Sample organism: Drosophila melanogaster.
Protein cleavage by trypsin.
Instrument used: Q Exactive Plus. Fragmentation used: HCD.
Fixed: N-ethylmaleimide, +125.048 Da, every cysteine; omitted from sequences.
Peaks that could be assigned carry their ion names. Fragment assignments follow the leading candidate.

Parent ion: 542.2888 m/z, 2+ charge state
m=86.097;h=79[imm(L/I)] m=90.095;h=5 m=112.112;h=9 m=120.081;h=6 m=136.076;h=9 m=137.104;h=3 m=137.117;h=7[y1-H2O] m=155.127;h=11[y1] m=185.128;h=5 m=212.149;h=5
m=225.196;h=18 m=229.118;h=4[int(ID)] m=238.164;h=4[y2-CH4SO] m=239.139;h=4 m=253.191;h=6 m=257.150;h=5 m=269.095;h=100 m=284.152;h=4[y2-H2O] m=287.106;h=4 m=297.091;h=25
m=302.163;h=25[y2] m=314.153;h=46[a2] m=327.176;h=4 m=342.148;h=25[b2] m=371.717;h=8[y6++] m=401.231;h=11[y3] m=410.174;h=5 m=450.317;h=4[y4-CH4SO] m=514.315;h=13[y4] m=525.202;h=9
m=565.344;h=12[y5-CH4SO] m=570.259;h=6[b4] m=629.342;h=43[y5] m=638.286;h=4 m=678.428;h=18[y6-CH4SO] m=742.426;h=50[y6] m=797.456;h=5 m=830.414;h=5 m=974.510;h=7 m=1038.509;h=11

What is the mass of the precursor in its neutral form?
1082.563 Da [(m/z − 1.00728) × 2].

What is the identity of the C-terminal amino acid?
Lysine (K).

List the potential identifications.
#1 CIIDLVM(+15.99)K(+8.01)	almost certain

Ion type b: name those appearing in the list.
b2 and b4.

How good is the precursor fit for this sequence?
Calc. m/z 542.2870, error +3.2 ppm.

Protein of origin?
Eukaryotic translation initiation factor 3 subunit D-1 (eIF3d1, Q9VCK0), residues 500 to 507.